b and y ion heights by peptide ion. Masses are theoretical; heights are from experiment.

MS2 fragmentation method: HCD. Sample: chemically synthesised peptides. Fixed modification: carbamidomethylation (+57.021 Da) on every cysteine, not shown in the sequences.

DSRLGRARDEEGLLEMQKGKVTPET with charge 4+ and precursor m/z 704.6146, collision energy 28
120.066(22) y1
249.108(3) y2
343.185(2) b9³⁺
343.191(2) b6²⁺
346.161(70) y3
430.248(8) y8²⁺
447.209(12) y4
456.760(11) b8²⁺
485.915(9) b13³⁺
494.277(5) y9²⁺
514.273(20) b9²⁺
523.609(12) b14³⁺
559.797(19) y10²⁺
566.624(48) b15³⁺
610.304(27) b16³⁺
624.319(5) y11²⁺
643.316(5) b11²⁺
652.990(38) b17³⁺
674.372(4) y6
687.349(5) y18³⁺
695.688(50) b18³⁺
728.369(9) b13²⁺
731.393(27) y7
757.394(12) b20³⁺
784.911(7) b14²⁺
790.417(25) b21³⁺
824.099(100) b22³⁺
849.432(37) b15²⁺
859.488(19) y8
894.956(4) y16²⁺
899.464(28) b24³⁺
914.952(14) b16²⁺
978.981(9) b17²⁺
987.547(5) y9

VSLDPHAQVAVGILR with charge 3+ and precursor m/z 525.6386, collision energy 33
175.119(4) y1
187.108(14) b2
279.192(1) y5²⁺
288.203(2) y2
300.192(1) b3
401.287(1) y3
415.219(2) b4
424.717(1) b8²⁺
458.309(11) y4
474.251(1) b9²⁺
532.322(25) y10²⁺
557.377(8) y5
580.849(100) y11²⁺
628.414(12) y6
638.362(5) y12²⁺
649.330(1) b6
694.904(8) y13²⁺
700.898(1) b14²⁺
720.367(1) b7
727.482(8) y7
738.420(30) y14²⁺
848.426(2) b8
855.541(13) y8
926.578(23) y9
947.495(1) b9
1018.532(1) b10
1063.637(3) y10
1160.690(2) y11
1275.717(1) y12

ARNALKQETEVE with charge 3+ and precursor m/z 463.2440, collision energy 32
148.060(100) y1
207.116(2) b4²⁺
228.146(4) b2
247.129(15) y2
342.188(4) b3
391.735(9) b7²⁺
413.226(16) b4
456.257(13) b8²⁺
506.780(10) b9²⁺
526.310(74) b5
571.302(20) b10²⁺
620.836(3) b11²⁺
654.405(26) b6
782.463(10) b7
911.506(8) b8

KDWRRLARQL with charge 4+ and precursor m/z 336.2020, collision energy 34
132.102(8) y1
244.129(4) b2
293.658(3) b4²⁺
309.515(2) b7³⁺
361.549(6) b8³⁺
366.893(100) y8³⁺
378.746(4) y6²⁺
405.235(56) y9³⁺
416.262(3) y3
463.770(3) b7²⁺
487.299(11) y4
541.820(10) b8²⁺
600.383(5) y5

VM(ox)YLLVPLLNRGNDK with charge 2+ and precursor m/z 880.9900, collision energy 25
147.113(3) y1
247.111(12) b2
410.174(14) b3
523.258(19) b4
636.343(28) b5
735.411(28) b6
757.938(10) y13²⁺
831.456(2) y14²⁺
1026.569(100) y9
1125.637(25) y10
1238.722(15) y11
1351.806(3) y12
1514.869(3) y13

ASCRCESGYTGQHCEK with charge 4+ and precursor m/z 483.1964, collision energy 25
147.113(2) y1
159.076(15) b2
238.108(1) b4²⁺
276.155(1) y2
287.126(3) y4²⁺
287.129(3) y7³⁺
318.123(1) b5²⁺
341.484(1) y8³⁺
379.666(4) y6²⁺
382.644(7) b6²⁺
389.501(2) y10³⁺
426.160(4) b7²⁺
430.190(10) y7²⁺
436.186(4) y3
454.671(1) b8²⁺
475.208(1) b4
485.859(1) y12³⁺
511.722(7) y8²⁺
536.203(1) b9²⁺
537.893(12) y13³⁺
540.232(23) y9²⁺
552.210(1) b14³⁺
573.245(6) y4
583.748(34) y10²⁺
586.727(1) b10²⁺
591.236(100) y14³⁺
595.224(1) b15³⁺
615.237(3) b11²⁺
620.247(94) y15³⁺
635.239(1) b5
648.270(3) y11²⁺
701.304(1) y5
728.285(2) y12²⁺
758.325(7) y6
764.281(2) b6
851.313(1) b7
859.373(6) y7
908.335(1) b8
1079.458(1) y9

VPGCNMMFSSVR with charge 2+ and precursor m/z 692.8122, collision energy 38
175.119(53) y1
197.128(6) b2
254.150(4) b3
274.187(4) y2
361.219(10) y3
448.251(30) y4
595.320(53) y5
643.278(26) y11²⁺
726.360(65) y6
857.401(37) y7
971.444(39) y8
1131.474(28) y9
1188.496(100) y10
1285.549(10) y11

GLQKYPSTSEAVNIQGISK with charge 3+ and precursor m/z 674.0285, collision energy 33
147.113(15) y1
171.113(8) b2
234.145(27) y2
299.171(11) b3
404.250(33) y4
532.309(41) y5
546.272(26) b10²⁺
581.791(14) b11²⁺
645.393(36) y6
744.888(5) b14²⁺
759.436(100) y7
858.504(39) y8
875.462(12) b8
929.541(31) y9
962.494(6) b9
1058.584(9) y10
1091.537(9) b10
1162.574(22) b11

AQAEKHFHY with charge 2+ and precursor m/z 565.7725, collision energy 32
136.074(22) imm(Y)
182.081(30) y1
200.103(100) b2
319.140(50) y2
466.225(52) y7²⁺
603.267(37) y4
812.405(25) b7
860.405(27) y6
931.442(90) y7

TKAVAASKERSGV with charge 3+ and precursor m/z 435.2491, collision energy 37
230.150(13) b2
338.193(9) y6²⁺
381.709(25) y7²⁺
417.227(17) y8²⁺
418.241(17) y4
452.746(57) y9²⁺
502.280(14) y10²⁺
537.799(21) y11²⁺
547.283(66) y5
675.378(32) y6
762.410(84) y7
833.448(60) y8
904.485(100) y9
1074.590(8) y11

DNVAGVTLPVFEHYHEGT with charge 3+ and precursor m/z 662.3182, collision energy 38
120.066(6) y1
230.077(100) b2
329.146(17) b3
400.183(2) b4
443.188(12) y4
457.204(1) b5
510.215(2) y8²⁺
559.749(2) y9²⁺
606.252(7) y5
608.275(14) y10²⁺
664.817(1) y11²⁺
743.311(8) y6
872.353(4) y7
1019.422(10) y8
1118.490(2) y9
1215.543(21) y10

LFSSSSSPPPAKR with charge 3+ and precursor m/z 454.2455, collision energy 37
175.119(21) y1
236.156(4) y4²⁺
261.160(10) b2
284.682(25) y5²⁺
303.214(2) y2
333.208(32) y6²⁺
348.192(1) b3
374.251(3) y3
376.724(4) y7²⁺
420.240(1) y8²⁺
471.304(41) y4
522.256(1) b5
550.788(3) y11²⁺
568.357(65) y5
665.409(100) y6
752.441(25) y7
839.473(17) y8
926.505(9) y9
1013.537(4) y10
1100.569(1) y11

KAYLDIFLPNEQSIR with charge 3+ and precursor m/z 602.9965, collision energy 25
175.119(2) y1
200.139(1) b2
252.150(1) y4²⁺
288.203(1) y2
316.672(1) y5²⁺
352.703(1) b6²⁺
363.203(1) b3
373.693(1) y6²⁺
375.235(4) y3
422.220(100) y7²⁺
426.237(5) b7²⁺
476.287(1) b4
478.762(10) y8²⁺
482.779(2) b8²⁺
503.294(6) y4
531.305(1) b9²⁺
552.296(1) y9²⁺
591.314(5) b5
632.336(7) y5
652.848(1) b11²⁺
704.398(27) b6
716.877(1) b12²⁺
746.379(11) y6
843.432(85) y7
851.466(55) b7
956.516(4) y8
964.550(24) b8
1103.584(1) y9
1175.646(1) b10
1304.688(1) b11